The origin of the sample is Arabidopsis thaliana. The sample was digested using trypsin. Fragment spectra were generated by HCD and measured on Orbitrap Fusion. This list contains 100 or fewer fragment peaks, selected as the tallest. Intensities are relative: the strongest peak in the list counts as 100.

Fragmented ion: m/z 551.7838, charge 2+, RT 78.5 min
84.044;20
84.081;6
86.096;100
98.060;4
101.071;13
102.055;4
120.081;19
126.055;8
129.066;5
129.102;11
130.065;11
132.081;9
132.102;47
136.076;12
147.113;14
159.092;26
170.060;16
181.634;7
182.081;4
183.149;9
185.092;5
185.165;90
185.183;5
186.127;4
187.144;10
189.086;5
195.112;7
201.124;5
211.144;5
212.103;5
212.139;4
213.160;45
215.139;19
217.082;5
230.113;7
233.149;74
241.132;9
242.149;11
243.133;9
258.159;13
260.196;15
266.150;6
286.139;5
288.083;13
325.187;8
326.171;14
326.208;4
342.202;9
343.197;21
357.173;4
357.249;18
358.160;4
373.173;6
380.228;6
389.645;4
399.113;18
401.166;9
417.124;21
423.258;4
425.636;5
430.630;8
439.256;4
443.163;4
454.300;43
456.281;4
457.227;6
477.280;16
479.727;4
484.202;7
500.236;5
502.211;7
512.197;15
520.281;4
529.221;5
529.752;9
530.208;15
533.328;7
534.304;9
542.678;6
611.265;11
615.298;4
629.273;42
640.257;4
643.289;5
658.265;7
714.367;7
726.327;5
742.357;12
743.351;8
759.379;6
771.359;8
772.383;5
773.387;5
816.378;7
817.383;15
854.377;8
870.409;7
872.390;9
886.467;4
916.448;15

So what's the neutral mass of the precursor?
Neutral mass: 1101.553 Da; formula: (m/z − 1.00728) × 2.

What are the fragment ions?
| m/z | ion |
|---|---|
| 132.102 | y(1)+ |
| 233.149 | y(2)+ |
| 213.160 | b(2)+ |
| 342.202 | b(3)+ |
| 457.227 | b(4)+ |
| 629.273 | b(6)+ |
| 742.357 | b(7)+ |
| 870.409 | b(8)+ |
| 215.139 | y(2)-H2O+ |
| 343.197 | y(3)-H2O+ |
| 456.281 | y(4)-H2O+ |
| 743.351 | y(7)-H2O+ |
| 872.390 | y(8)-H2O+ |
| 611.265 | b(6)-H2O+ |
| 185.165 | a(2)+ |
| 714.367 | a(7)+ |
| 212.103 | int(QT-H2O) |
| 230.113 | int(QT) |
| 242.149 | int(LQ) |
| 243.133 | int(LE) |
| 286.139 | int(GDL) |
| 288.083 | int(DGD) |
| 357.173 | int(DLQ) |
| 358.160 | int(LED) |
| 401.166 | int(DGDL) |
| 417.124 | int(EDGD) |
| 84.044 | immonium E-H2O |
| 86.096 | immonium L/I |
| 101.071 | immonium Q |
| 102.055 | immonium E |

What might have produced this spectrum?
1. VLEDGDLQTL, probability 0.99